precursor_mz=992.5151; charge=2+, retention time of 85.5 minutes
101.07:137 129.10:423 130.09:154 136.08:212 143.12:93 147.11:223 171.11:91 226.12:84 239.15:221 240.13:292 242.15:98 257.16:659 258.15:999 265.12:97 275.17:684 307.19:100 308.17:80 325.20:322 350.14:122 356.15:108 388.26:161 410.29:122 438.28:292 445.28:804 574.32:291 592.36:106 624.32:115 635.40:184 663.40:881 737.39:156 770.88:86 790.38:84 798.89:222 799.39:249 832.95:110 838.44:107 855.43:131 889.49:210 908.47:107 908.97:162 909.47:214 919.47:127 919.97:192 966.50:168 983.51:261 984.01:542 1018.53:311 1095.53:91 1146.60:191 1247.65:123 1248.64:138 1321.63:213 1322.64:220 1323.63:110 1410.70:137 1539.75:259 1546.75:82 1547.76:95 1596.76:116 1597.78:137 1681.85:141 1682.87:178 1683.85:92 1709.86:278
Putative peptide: APRLPQPEEGATYEGIQK
ID confidence: 75%
Alternative assignments: APRIPQPEEGATYEGIQK 25%
Mass alone cannot separate the I and L versions.
Observed mass: 1983.016 Da
Ion assignments under the best match:
101.07 → immonium Q
129.10 → y1-H2O
130.09 → y1-NH3
136.08 → immonium Y
143.12 → int(GI-CO)
147.11 → y1
171.11 → int(GI)
226.12 → int(PQ)
242.15 → int(IQ)
257.16 → y2-H2O
258.15 → y2-NH3
265.12 → int(TY)
275.17 → y2
307.19 → b3-H2O
308.17 → b3-NH3
325.20 → b3
350.14 → int(YEG)
356.15 → int(PEE)
388.26 → y3
410.29 → a4
438.28 → b4
445.28 → y4
574.32 → y5
592.36 → int(PRLPQ)
624.32 → b12++
635.40 → a6
663.40 → b6
737.39 → y6
790.38 → b15-NH3++
798.89 → b15++
799.39 → b15++ M+1
838.44 → y7
855.43 → b16++
889.49 → b8
908.47 → y16++
908.97 → y16++ M+1
909.47 → y8
919.47 → b17++
919.97 → b17++ M+1
966.50 → y9
983.51 → parent-H2O++
984.01 → parent-NH3++
1018.53 → b9
1095.53 → y10
1146.60 → b11
1247.65 → b12
1248.64 → b12 M+1
1321.63 → y12
1322.64 → y12 M+1
1410.70 → b13
1539.75 → b14
1546.75 → y14
1547.76 → y14 M+1
1596.76 → b15
1709.86 → b16

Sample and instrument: Taxonomy: Homo sapiens. Enzyme: trypsin. The experiment used HCD for fragmentation.